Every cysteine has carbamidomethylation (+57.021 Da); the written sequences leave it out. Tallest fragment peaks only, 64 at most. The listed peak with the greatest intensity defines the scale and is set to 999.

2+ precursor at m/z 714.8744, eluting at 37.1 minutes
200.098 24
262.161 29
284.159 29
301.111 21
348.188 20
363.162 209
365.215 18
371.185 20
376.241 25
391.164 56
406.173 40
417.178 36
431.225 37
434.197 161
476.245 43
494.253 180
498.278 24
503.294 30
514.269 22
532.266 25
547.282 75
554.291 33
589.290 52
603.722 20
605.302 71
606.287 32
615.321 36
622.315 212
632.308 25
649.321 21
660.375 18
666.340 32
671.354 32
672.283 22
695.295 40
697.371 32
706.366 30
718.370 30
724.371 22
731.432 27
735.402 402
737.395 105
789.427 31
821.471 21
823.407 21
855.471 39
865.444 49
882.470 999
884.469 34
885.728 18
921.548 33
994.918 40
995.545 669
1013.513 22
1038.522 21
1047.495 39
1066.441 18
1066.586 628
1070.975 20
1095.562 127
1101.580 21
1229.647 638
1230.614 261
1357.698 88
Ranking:
1) AQYALFLQEFAK [0.99]
Modifications: none
Theoretical neutral mass: 1427.7449 Da
Precursor error: -7.5 ppm
Explained intensity: 74%
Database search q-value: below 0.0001
Observed mass: 1427.734 Da
Stretches of unproven order: F10-K12
Assigned peaks:
200.098 24 b2
262.161 29 unknown
284.159 29 unknown
301.111 21 unknown
348.188 20 y3-17
363.162 209 b3
365.215 18 y3
371.185 20 unknown
376.241 25 unknown
391.164 56 unknown
406.173 40 unknown
417.178 36 b4-17
431.225 37 unknown
434.197 161 b4
476.245 43 y4-18
494.253 180 y4
498.278 24 y8^2+
503.294 30 unknown
514.269 22 unknown
532.266 25 unknown
547.282 75 b5
554.291 33 unknown
589.290 52 unknown
603.722 20 unknown
605.302 71 unknown
606.287 32 unknown
615.321 36 y10^2+
622.315 212 y5
632.308 25 unknown
649.321 21 unknown
660.375 18 unknown
666.340 32 unknown
671.354 32 unknown
672.283 22 unknown
695.295 40 unknown
697.371 32 unknown
706.366 30 precursor-17^2+
718.370 30 y6-17
724.371 22 unknown
731.432 27 unknown
735.402 402 y6
737.395 105 unknown
789.427 31 b7-18
821.471 21 unknown
823.407 21 unknown
855.471 39 unknown
865.444 49 y7-17
882.470 999 y7
884.469 34 unknown
885.728 18 unknown
921.548 33 unknown
994.918 40 unknown
995.545 669 y8
1013.513 22 unknown
1038.522 21 unknown
1047.495 39 b9-17
1066.441 18 unknown
1066.586 628 y9
1070.975 20 unknown
1095.562 127 unknown
1101.580 21 unknown
1229.647 638 y10
1230.614 261 unknown
1357.698 88 y11

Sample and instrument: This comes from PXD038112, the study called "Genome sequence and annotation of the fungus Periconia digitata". Species of origin: Periconia digitata. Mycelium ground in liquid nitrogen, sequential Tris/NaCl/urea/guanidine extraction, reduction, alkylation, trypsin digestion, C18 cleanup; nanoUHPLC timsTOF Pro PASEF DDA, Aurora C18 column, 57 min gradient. The protease used was trypsin. Instrument = timsTOF Pro.